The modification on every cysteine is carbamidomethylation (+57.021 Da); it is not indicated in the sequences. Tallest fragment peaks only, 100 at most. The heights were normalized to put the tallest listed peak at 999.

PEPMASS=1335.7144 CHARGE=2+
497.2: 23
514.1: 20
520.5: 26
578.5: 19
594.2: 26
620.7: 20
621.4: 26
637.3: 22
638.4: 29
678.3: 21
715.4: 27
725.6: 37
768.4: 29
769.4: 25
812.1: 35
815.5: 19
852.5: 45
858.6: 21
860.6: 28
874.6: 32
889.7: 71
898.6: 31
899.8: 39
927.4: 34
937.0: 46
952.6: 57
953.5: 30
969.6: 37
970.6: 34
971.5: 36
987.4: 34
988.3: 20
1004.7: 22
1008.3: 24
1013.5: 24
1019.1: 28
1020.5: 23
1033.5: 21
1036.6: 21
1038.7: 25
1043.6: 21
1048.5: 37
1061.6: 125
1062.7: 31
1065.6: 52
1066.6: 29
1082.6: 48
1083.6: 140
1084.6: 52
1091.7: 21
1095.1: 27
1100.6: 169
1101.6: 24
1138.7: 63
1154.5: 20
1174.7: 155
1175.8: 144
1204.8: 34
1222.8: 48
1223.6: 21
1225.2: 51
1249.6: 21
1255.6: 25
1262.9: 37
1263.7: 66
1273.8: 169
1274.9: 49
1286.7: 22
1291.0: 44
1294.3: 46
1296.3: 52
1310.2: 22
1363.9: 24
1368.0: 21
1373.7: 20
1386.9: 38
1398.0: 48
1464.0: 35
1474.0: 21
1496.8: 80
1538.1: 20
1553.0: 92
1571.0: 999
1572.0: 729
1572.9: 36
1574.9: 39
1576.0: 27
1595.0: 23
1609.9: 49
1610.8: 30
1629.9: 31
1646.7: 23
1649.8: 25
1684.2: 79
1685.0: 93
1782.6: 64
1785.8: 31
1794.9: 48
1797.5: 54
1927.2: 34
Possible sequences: {"NLLDSNSDQIPSLVLGDLSTASVLAK": "90%"}
Elemental formula: C115H196N30O42
Precursor error: +0.7 ppm
Share of listed intensity explained: 57%
Backbone bonds with an ion: 9 of 25
Organism: Mesomycoplasma hyopneumoniae
Stretches of unproven order: N1-S7, D8-Q9, P11-S12, L18-K26
Annotated peaks: y9+ 889.7, b9+ 987.4, b9+ M+1 988.3, y10+ 1004.7, y11-H2O+ 1043.6, y11+ 1061.6, y11+ M+1 1062.7, b10-H2O+ 1082.6, b10-NH3+ 1083.6, b10-NH3+ M+1 1084.6, b10+ 1100.6, b10+ M+1 1101.6, y12+ 1174.7, y12+ M+1 1175.8, y13+ 1273.8, y13+ M+1 1274.9, y14+ 1386.9, b14+ 1496.8, y16-H2O+ 1553.0, y16+ 1571.0, y16+ M+1 1572.0, b15+ 1609.9, b15+ M+1 1610.8, b16-NH3+ 1649.8, y19+ 1927.2

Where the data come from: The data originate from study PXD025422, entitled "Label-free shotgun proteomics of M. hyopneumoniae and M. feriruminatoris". Species in the dataset: Mesomycoplasma hyopneumoniae 232 and Mycoplasma feriruminatoris. Experimental condition: strain: 232; material: cells; medium: Hayflick medium without glucose with 0.5% sodium pyruvate; time: 48 h growth. Digestion: trypsin. Mass spectrometer: LTQ Orbitrap Velos. Fragmentation method: CID. Fragment masses are of low resolution, good to about 0.5 m/z.